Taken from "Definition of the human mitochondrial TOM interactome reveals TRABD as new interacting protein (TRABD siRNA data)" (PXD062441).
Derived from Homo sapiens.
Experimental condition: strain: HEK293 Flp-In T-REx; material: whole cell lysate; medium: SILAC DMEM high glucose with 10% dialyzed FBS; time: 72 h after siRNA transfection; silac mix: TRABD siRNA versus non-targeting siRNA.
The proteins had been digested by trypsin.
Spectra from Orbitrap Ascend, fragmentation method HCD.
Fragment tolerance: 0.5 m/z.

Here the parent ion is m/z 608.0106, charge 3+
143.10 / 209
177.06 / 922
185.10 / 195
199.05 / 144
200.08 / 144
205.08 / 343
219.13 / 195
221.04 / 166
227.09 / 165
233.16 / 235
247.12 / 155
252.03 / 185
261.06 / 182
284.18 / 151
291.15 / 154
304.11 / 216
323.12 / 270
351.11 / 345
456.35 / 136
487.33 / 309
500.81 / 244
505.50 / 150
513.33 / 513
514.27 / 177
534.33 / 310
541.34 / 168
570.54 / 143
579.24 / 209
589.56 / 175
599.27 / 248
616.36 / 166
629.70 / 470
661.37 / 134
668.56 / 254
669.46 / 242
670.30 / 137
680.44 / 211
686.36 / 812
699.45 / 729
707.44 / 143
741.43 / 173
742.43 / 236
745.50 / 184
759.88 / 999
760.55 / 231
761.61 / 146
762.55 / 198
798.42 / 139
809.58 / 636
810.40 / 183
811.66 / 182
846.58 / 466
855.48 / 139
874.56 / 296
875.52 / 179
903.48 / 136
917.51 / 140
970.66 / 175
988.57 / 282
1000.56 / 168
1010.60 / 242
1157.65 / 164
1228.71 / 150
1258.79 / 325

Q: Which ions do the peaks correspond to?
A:
m/z 177.06: a2
m/z 205.08: b2
m/z 291.15: y2
m/z 304.11: b3
m/z 487.33: y4
m/z 579.24: y9++
m/z 616.36: y5
m/z 629.70: y10++
m/z 668.56: b11++
m/z 686.36: y11++
m/z 745.50: y6
m/z 759.88: y12++
m/z 809.58: y13++
m/z 874.56: y7
m/z 875.52: y7 M+1
m/z 1010.60: y8
m/z 1157.65: y9
m/z 1258.79: y10

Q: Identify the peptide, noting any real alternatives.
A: GFVFITFK(+8)EEEPVK(+8)K(+8) (0.99)

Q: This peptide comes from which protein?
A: Heterogeneous nuclear ribonucleoprotein A/B (HNRNPAB, Q99729), residues 196 to 210.

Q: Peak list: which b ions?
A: b2, b3 and b11.

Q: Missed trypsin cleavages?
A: None.

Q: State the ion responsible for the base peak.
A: The m/z 759.88 peak is y12++, meaning the last 12 residues (FITFKEEEPVKK), charge 2+.